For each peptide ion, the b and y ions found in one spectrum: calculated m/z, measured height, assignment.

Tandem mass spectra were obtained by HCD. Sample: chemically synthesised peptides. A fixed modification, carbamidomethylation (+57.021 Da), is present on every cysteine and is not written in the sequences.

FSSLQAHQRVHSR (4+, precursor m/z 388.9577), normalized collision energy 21
175.119	19	y_1+
235.108	56	b_2+
262.151	28	y_2+
330.850	20	y_8+++
373.536	32	y_9+++
391.723	49	y_6++
411.230	117	y_10+++
440.241	636	y_11+++
460.252	105	y_7++
469.252	999	y_12+++
495.771	189	y_8++
559.800	335	y_9++
616.342	146	y_10++
659.858	31	y_11++

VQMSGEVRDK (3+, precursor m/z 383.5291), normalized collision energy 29
147.113	100	y_1+
228.134	216	b_2+
259.158	68	y_4++
262.140	42	y_2+
323.680	11	y_5++
352.190	186	y_6++
359.175	15	b_3+
395.706	503	y_7++
418.241	113	y_3+
461.227	220	y_8++
517.309	314	y_4+
525.256	28	y_9++
646.352	96	y_5+
703.373	510	y_6+
790.405	999	y_7+
921.446	69	y_8+

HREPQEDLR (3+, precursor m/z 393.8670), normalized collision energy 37
147.587	123	b_2++
175.119	999	y_1+
212.109	162	b_3++
260.635	158	b_4++
288.203	821	y_2+
294.167	222	b_2+
324.664	129	b_5++
403.230	268	y_3+
423.210	142	b_3+
532.273	202	y_4+

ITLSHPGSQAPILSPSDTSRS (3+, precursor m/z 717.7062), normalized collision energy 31
215.139	88	b_2+
283.132	8	y_5++
349.183	13	y_3+
375.175	422	y_7++
418.691	145	y_8++
450.231	140	y_4+
461.243	44	b_9++
496.762	146	b_10++
545.288	271	b_11++
552.314	70	b_5+
565.258	88	y_5+
580.301	155	y_11++
601.830	103	b_12++
615.820	8	y_12++
649.367	16	b_6+
652.290	182	y_6+
658.372	24	b_13++
701.888	39	b_14++
749.342	999	y_7+
800.402	26	y_16++
836.374	799	y_8+
851.444	11	b_17++
912.448	9	y_18++
921.479	108	b_9+
949.458	449	y_9+
968.990	44	y_19++
992.516	537	b_10+
1019.514	25	y_20++
1062.543	91	y_10+
1089.569	34	b_11+
1159.595	153	y_11+
1202.653	187	b_12+
1315.737	51	b_13+
1402.769	24	b_14+

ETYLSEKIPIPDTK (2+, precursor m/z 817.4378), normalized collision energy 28
147.113	81	y_1+
231.098	57	b_2+
248.160	469	y_2+
363.187	33	y_3+
394.161	183	b_3+
460.240	999	y_4+
507.245	58	b_4+
573.324	37	y_5+
594.277	24	b_5+
620.861	83	y_11++
670.377	632	y_6+
702.393	105	y_12++
723.320	67	b_6+
752.917	83	y_13++
783.461	157	y_7+
851.415	112	b_7+
911.556	110	y_8+
964.499	490	b_8+
1040.599	84	y_9+
1061.551	120	b_9+
1127.631	278	y_10+
1174.635	363	b_10+
1240.715	104	y_11+
1386.715	82	b_12+
1403.778	24	y_12+

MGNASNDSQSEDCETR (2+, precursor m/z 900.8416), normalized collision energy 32
303.112	612	b_3+
374.149	363	b_4+
565.240	503	y_4+
680.267	346	y_5+
809.309	294	y_6+
896.341	999	y_7+
1024.400	334	y_8+
1111.432	982	y_9+
1226.459	638	y_10+
1340.502	601	y_11+
1427.534	979	y_12+
1498.571	297	y_13+